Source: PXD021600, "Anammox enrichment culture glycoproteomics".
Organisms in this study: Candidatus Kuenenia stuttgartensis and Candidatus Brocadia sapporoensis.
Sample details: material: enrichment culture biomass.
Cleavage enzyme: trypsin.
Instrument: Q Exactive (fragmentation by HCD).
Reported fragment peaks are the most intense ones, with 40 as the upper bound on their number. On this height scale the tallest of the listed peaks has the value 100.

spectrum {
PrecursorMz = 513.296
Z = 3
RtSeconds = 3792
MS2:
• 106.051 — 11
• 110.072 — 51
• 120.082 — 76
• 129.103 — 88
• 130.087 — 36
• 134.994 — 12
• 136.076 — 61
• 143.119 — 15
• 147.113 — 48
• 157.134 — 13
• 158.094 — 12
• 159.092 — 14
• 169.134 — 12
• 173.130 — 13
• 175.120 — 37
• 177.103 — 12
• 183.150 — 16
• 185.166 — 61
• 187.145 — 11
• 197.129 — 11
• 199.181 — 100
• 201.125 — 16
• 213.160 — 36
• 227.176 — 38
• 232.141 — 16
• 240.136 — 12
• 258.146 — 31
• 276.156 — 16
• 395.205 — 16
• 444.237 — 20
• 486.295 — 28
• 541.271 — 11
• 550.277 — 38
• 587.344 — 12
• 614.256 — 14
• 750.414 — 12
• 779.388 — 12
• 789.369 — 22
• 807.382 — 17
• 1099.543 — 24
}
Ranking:
#1 ILVLPDHYTPIEK (99%)
Molecular formula: C73H116N16O20 | Matched intensity: 66% | Bond coverage: 8 of 12 | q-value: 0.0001 | Residues the ladder does not order: V3-L4, P5-D6, P10-I11
Ion assignments: H immonium 110.07 | y1-H2O 129.10 | y1-NH3 130.09 | Y immonium 136.08 | y1 147.11 | int LV-CO 185.17 | a2 199.18 | int LV 213.16 | b2 227.18 | y2-H2O 258.15 | y2 276.16 | y7 2+ 444.24 | y4 486.30 | y9-H2O 2+ 541.27 | y9 2+ 550.28 | y5 587.34 | int PDHYT 614.26 | y6 750.41 | y9 1099.54